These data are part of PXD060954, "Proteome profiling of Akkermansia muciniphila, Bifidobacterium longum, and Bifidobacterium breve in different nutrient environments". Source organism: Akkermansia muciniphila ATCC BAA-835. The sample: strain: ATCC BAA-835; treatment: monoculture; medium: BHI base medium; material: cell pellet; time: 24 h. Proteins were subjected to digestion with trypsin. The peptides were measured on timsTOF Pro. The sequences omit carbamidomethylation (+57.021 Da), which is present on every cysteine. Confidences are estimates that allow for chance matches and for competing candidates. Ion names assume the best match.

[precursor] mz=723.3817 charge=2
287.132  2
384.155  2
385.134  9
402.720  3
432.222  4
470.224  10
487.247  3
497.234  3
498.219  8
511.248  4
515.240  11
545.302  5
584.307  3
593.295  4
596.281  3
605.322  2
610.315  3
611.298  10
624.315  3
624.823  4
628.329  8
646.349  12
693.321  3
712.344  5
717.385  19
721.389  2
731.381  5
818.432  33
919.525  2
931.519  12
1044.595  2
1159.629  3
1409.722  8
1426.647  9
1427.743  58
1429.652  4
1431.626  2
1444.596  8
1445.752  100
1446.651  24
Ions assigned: 432.222: y4, 545.302: y5 +L, 646.349: y6 +T, 717.385: y7 +A, 818.432: y8 +T, 931.519: y9 +L, 1044.595: y10 +L, 1159.629: y11 +D, 287.132: b3 +QGT, 515.240: b5 +DL, 628.329: b6 +L, 384.155: b4-H2O, 385.134: b4-NH3, 497.234: b5-H2O, 498.219: b5-NH3, 610.315: b6-H2O, 611.298: b6-NH3, 712.344: b7-NH3, 487.247: a5, 1445.752: p
What it could be:
1) QGTDLLTATLDAAR, 99%
Molecular formula: C60H104N18O23
Calculated monoisotopic mass: 1444.7522 Da
Bond coverage: 8 of 13
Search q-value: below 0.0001
Taxon: Akkermansia muciniphila